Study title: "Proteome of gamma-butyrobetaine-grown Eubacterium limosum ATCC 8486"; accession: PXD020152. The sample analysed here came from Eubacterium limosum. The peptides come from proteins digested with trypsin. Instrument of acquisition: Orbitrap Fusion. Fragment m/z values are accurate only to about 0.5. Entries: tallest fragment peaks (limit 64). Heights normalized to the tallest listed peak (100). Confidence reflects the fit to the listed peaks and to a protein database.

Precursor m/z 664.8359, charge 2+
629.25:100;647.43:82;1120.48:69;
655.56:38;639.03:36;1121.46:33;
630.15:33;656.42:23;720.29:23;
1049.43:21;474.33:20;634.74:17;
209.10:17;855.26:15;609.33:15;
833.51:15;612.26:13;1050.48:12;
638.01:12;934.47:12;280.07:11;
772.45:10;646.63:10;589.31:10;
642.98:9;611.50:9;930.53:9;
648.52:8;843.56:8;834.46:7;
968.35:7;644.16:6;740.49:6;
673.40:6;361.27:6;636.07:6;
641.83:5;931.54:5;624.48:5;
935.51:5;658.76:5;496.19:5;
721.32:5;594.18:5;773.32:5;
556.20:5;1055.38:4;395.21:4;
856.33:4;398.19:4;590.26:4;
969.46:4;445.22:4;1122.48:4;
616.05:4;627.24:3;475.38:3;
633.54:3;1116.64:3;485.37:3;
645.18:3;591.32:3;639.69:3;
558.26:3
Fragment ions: b2 209.10; b3 280.07; y3 361.27; b4 395.21; y4 474.33; y4 iso1 475.38; b5 496.19; y5 589.31; y5 iso1 590.26; b6 609.33; y11^2 629.25; p-H2O^2 655.56; y6 720.29; y6 iso1 721.32; b7 740.49; y7 833.51; y7 iso1 834.46; b8 855.26; b8 iso1 856.33; y8 934.47; y8 iso1 935.51; b9 968.35; b9 iso1 969.46; y9 1049.43; y9 iso1 1050.48; b10 1055.38; y10 1120.48; y10 iso1 1121.46
What it could be:
  AHADTLMDLSVR - 0.60
  AHADTIMDLSVR - 0.35
I/L variants: identical fragment masses.